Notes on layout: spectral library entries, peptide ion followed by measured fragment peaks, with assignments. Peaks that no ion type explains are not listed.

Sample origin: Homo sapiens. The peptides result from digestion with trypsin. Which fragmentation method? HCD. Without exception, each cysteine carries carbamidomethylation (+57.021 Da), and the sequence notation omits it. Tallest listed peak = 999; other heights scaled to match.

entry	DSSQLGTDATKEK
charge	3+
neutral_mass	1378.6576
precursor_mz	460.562
#mz;abundance;Ion
102.055;214;immonium E
129.103;653;y(1)-H2O
130.087;253;y(1)-NH3
147.113;593;y(1)
159.077;372;int. GT
175.072;999;a(2)
185.056;251;b(2)-H2O
187.072;114;int. DA
203.067;467;b(2)
216.099;604;int. SQ
242.150;106;int. QL
258.145;224;y(2)-H2O
276.155;224;y(2)
387.706;101;y(7)-H2O++
396.711;101;y(7)++
416.215;276;y(8)-H2O++
425.219;419;y(8)++
481.762;494;y(9)++
505.297;270;y(4)
536.784;113;y(10)-H2O++
537.278;339;y(10)-NH3++
576.334;215;y(5)
589.305;240;y(11)++
691.360;305;y(6)
831.424;102;y(8)-H2O
849.436;507;y(8)
962.509;266;y(9)
Certainty: secure

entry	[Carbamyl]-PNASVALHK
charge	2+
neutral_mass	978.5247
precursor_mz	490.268
#mz;abundance;Ion
129.102;185;y(1)-H2O
141.065;652;b(1)
147.113;226;y(1)
223.155;145;int. LH-CO
238.081;83;b(2)-NH3
251.150;435;int. LH
255.108;999;b(2)
266.160;268;y(2)-H2O
284.171;579;y(2)
326.146;262;b(3)
397.254;217;y(3)
468.294;334;y(4)
567.361;350;y(5)
654.392;847;y(6)
725.432;672;y(7)
822.453;258;y(8)-NH3
839.470;565;y(8)
Certainty: secure

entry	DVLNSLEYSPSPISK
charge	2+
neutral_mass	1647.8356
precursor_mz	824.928
#mz;abundance;Ion
129.102;70;y(1)-H2O
147.113;86;y(1)
187.108;659;a(2)
202.082;134;int. NS
215.103;999;b(2)
228.135;241;int. LN
234.145;286;y(2)
297.157;130;int. LNS-H2O
315.167;138;int. LNS
328.187;185;b(3)
395.229;67;int. PSPI
442.229;91;b(4)
444.211;86;int. NSLE
444.281;570;y(4)
511.251;103;b(5)-H2O
512.236;98;b(5)-NH3
529.263;228;b(5)
531.314;79;y(5)
610.355;42;y(6)-H2O
624.334;42;b(6)-H2O
628.368;889;y(6)
709.369;69;y(13)-NH3++
715.401;716;y(7)
754.360;75;b(7)-NH3
878.464;743;y(8)
989.501;159;y(9)-H2O
1007.506;806;y(9)
1120.590;378;y(10)
1189.608;41;y(11)-H2O
1207.624;412;y(11)
1321.665;298;y(12)
1434.739;41;y(13)
Certainty: secure